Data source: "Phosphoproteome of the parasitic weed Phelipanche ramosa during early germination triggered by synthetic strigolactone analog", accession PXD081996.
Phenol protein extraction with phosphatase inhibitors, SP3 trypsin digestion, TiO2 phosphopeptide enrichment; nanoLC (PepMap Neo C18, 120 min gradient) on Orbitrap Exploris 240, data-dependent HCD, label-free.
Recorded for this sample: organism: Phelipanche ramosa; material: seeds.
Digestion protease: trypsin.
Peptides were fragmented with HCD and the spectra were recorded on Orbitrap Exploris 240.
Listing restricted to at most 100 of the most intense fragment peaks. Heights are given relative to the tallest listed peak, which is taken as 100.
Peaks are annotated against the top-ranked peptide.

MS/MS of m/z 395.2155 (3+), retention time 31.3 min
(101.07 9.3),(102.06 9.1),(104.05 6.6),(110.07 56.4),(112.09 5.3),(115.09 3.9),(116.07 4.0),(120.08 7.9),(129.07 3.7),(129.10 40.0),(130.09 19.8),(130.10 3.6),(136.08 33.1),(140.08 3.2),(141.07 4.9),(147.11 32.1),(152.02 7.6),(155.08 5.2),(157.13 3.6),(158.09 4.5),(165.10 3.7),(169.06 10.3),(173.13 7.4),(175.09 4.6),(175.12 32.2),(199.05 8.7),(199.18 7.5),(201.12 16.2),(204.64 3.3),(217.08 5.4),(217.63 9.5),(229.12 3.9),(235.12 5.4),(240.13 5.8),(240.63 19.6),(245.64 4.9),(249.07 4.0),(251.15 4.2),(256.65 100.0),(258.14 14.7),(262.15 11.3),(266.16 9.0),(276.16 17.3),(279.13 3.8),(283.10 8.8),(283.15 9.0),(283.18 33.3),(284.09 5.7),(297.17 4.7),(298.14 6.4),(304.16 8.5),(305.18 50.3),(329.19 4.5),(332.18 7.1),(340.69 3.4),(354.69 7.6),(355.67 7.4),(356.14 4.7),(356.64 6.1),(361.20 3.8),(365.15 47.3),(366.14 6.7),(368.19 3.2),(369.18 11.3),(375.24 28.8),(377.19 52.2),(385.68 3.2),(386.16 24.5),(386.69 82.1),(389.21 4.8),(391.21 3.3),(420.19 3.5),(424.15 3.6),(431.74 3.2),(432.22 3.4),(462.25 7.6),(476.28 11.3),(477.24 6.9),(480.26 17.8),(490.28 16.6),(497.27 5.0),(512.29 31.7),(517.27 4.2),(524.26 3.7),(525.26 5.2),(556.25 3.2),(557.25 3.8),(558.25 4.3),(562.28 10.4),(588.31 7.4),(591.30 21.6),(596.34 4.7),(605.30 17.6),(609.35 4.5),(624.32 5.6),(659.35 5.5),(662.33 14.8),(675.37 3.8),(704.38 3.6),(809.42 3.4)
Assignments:
m/z 102.06: imm E
m/z 110.07: imm H
m/z 129.10: y1-H2O
m/z 130.09: y1-NH3
m/z 147.11: y1
m/z 240.63: b4++
m/z 258.14: y2-H2O
m/z 266.16: b2
m/z 276.16: y2
m/z 297.17: b5++
m/z 354.69: b6++
m/z 389.21: p-H2O+++
m/z 462.25: b4-H2O
m/z 480.26: b4
m/z 591.30: y5
m/z 704.38: y6
m/z 809.42: b7
Ranked matches: {"HKVDIDTVEK": "99%"}
Mods: none; Elemental formula: C51H86N14O18; Calculated mass: 1182.6245 Da; Measured neutral mass: 1182.625 Da; Order not fixed by the main ion series: H1-K2, V3-D4